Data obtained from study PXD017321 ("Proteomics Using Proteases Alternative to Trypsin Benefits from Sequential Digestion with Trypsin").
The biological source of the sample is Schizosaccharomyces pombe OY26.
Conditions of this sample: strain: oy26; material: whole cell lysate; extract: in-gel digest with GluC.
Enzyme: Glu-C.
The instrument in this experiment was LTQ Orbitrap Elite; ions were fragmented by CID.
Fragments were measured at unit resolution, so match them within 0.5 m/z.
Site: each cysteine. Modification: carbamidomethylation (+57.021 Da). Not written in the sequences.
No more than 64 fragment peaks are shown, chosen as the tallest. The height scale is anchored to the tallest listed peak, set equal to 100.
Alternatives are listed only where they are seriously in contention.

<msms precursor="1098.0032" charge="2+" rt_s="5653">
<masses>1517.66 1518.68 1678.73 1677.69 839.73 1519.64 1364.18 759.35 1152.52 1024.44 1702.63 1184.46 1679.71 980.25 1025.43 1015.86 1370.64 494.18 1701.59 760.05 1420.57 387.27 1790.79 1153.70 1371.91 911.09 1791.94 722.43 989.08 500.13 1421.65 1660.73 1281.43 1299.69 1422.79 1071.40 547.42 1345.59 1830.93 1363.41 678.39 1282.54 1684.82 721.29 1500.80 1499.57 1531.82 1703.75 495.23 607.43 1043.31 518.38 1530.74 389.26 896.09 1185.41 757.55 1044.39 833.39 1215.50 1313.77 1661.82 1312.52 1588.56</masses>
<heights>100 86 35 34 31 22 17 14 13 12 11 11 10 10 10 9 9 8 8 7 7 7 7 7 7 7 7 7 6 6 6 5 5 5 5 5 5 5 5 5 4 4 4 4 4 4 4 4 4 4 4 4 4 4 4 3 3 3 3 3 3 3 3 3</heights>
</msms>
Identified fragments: 494.18: y4, 607.43: y5, 722.43: y6, 980.25: y8, 1152.52: y10, 1420.57: y13, 1517.66: y14, 759.35: y14^2, 1677.69: y15, 839.73: y15^2, 1790.79: y16, 896.09: y16^2, 1043.31: b10, 1215.50: b12, 1588.56: b15, 1701.59: b16, 1024.44: b19^2, 833.39: y7-H2O, 1345.59: y12-H2O, 1499.57: y14-H2O, 1660.73: y15-NH3, 500.13: b5-H2O, 1015.86: b19-NH3^2 or b19-H2O^2, 1044.39: b10 iso1, 1153.70: y10 iso1, 1421.65: y13 iso1, 1518.68: y14 iso1, 1661.82: y15-NH3 iso1, 1678.73: y15 iso1, 1791.94: y16 iso1
Best match: SMSVICPGPNATEEDIKFAE
Estimated probability: 99%
Calculated mass: 2193.9922 Da; Precursor mass error: -0.2 ppm; Share of listed intensity explained: 67%; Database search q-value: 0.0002; Precursor neutral mass: 2193.992 Da; Stretches of unproven order: S1-V4, G8-N10, A11-T12, K17-A19